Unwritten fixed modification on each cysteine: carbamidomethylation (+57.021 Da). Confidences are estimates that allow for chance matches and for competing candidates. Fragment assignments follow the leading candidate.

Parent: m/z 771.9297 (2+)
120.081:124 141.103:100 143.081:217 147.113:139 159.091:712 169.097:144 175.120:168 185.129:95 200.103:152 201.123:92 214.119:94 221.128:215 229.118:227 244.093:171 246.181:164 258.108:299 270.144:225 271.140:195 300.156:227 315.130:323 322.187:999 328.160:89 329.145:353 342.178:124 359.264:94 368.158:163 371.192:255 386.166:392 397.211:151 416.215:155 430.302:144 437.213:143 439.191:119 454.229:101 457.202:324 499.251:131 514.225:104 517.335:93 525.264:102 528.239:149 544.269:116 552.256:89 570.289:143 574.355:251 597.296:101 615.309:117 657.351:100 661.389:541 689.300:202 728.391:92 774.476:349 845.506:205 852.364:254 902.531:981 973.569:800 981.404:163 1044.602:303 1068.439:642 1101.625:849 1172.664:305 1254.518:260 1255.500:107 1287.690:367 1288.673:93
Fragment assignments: 147.113 y1 +K, 246.181 y2 +V, 359.264 y3 +I, 430.302 y4 +A, 517.335 y5 +S, 574.355 y6 +G, 661.389 y7 +S, 774.476 y8 +I, 845.506 y9 +A, 902.531 y10 +G, 973.569 y11 +A, 1044.602 y12 +A, 1101.625 y13 +G, 1172.664 y14 +A, 1287.690 y15 +D, 143.081 b2 +AA, 371.192 b4 +ID, 499.251 b6 +AG, 570.289 b7 +A, 185.129 int. AI, 200.103 int. AGA, 201.123 int. IS, 229.118 int. ID, 244.093 int. DAG, 271.140 int. AGAA, 300.156 int. AID, 315.130 int. DAGA
Call: AAIDAGAAGAISGSAIVK, 0.99
Modified residues: none
Chemical formula: C66H115N19O23
Mass error: +2.3 ppm
Cleavages seen: 16 of 17
Protein match: Tryptophan synthase alpha chain (trpA, Q8X7B5)
Taxon: Escherichia coli

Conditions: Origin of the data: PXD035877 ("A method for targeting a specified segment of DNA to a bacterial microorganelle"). The sample material stems from Escherichia coli. The protein sample was treated with trypsin for digestion. Ions fragmented via HCD.